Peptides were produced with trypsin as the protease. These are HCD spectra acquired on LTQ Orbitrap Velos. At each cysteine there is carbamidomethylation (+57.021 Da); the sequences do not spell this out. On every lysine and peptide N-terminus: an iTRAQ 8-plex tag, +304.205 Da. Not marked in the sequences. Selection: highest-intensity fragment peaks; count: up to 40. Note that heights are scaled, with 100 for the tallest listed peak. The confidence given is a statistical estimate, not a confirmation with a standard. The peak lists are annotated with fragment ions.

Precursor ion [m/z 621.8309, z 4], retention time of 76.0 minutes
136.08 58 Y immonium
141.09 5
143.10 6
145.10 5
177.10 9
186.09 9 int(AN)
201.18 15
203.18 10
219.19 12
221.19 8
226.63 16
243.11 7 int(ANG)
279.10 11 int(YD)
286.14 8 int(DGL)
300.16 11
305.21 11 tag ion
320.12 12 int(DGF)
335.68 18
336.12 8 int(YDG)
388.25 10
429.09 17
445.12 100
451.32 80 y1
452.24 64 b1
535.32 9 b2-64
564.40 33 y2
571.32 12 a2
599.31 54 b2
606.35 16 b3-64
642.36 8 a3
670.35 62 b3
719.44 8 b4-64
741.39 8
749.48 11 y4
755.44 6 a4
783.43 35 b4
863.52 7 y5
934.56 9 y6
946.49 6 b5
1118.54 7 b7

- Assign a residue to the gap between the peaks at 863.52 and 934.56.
  For a gap of 71.04, the match is alanine (A), with residue mass 71.04.

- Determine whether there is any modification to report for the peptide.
  Yes, the peptide has oxidation on M1.

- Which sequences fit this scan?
  M(+15.99)FAIYDGFDGLANGQIK
Confidence: near certain, 99%

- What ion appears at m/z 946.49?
  That's b5 at m/z 946.49, in other words the first 5 residues (MFAIY), charge 1+.